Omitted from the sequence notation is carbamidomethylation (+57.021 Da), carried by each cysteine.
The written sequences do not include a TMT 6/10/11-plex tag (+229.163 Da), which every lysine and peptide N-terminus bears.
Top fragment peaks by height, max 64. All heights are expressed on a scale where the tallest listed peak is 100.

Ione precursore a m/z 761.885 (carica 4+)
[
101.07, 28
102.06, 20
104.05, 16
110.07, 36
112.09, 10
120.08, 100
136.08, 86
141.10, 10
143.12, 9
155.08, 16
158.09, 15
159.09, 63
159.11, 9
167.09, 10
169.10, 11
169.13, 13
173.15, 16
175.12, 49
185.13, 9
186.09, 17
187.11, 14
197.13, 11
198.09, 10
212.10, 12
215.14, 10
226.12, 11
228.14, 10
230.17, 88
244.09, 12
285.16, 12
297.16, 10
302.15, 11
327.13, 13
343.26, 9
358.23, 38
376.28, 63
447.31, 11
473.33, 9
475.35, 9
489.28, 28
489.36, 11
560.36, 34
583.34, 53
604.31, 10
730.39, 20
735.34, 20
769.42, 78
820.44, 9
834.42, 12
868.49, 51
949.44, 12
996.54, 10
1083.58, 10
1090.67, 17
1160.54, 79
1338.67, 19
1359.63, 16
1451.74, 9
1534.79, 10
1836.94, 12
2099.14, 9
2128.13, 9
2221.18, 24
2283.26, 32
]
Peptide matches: {"QPQWVQSVGDAFLAQPNDVMDSVQR": "99%"}
Elemental formula: C130[13C]4H207N36[15N]O42S; Calculated monoisotopic mass: 3043.5025 Da; Intensity explained: 60%; Cleavages seen: 14 of 24; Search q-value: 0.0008; Protein match: DUF3300 domain-containing protein (H16_B2076, Q0JZG6)
Annotated peaks:
y1	175.12
y4	489.28
y5	604.31
y6	735.34
y7	834.42
y8	949.44
y10	1160.54
y12	1359.63
b1	358.23
b3	583.34
b4	769.42
b5	868.49
b6	996.54
b7	1083.58
y1-NH3	158.09
int. SV-CO	159.11
int. SV-H2O	169.10
int. LA	185.13
int. SV	187.11
int. PN	212.10
int. PQ	226.12
int. VQ	228.14
int. GDA	244.09
int. AQP	297.16
int. PND	327.13
imm. Q	101.07
imm. M	104.05
imm. R-NH3	112.09
imm. F	120.08
imm. W	159.09
whole tag	230.17

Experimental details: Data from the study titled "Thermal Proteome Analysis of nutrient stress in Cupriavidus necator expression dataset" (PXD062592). The sample originates from Cupriavidus necator H16. Experimental condition: strain: H16; material: cells. Digest: trypsin. The peptides were measured on Q Exactive. Processing: isotope clusters collapsed and converted to charge 1; other peaks left as measured.